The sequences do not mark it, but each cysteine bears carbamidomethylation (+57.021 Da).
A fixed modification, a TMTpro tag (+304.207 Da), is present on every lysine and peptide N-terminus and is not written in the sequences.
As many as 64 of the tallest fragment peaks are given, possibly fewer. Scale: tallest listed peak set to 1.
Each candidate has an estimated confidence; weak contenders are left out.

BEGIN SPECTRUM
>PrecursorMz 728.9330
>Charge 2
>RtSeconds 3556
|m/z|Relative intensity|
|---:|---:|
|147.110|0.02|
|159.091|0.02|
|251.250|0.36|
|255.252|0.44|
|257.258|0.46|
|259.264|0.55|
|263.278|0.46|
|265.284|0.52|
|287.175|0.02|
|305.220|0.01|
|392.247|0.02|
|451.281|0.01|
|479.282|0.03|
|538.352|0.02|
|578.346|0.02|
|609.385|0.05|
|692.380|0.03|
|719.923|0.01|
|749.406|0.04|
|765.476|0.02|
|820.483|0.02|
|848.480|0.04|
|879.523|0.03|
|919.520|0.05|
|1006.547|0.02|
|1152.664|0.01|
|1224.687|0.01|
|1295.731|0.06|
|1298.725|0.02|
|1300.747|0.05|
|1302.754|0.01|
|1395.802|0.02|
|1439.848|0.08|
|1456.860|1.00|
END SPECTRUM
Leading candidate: SSVNGVASK
How sure: 0.90
Next best: none close
Modified residues: only the fixed ones
Formula: C50[13C]14H111N13[15N]4O20
Bond coverage: 8 of 8
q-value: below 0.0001
Precursor neutral mass: 1455.851 Da
Order not shown by the fragments: none
Explained peaks: 392.247 [b1], 451.281 [a2], 479.282 [b2], 538.352 [y2], 578.346 [b3], 609.385 [y3], 692.380 [b4], 719.923 [precursor-H2O++], 749.406 [b5], 765.476 [y5], 820.483 [a6], 848.480 [b6], 879.523 [y6], 919.520 [b7], 1006.547 [b8], 1456.860 [precursor]

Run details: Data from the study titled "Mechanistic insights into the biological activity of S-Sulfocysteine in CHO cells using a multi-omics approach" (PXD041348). Sample source (organism): Cricetulus griseus. Sample conditions: run type: fraction series; strain: CHO-K1 GS; material: cells; extract: tryptic peptides, high pH reversed-phase fraction; fraction: fraction 3. The enzyme used for digestion was trypsin. Acquired on timsTOF Pro.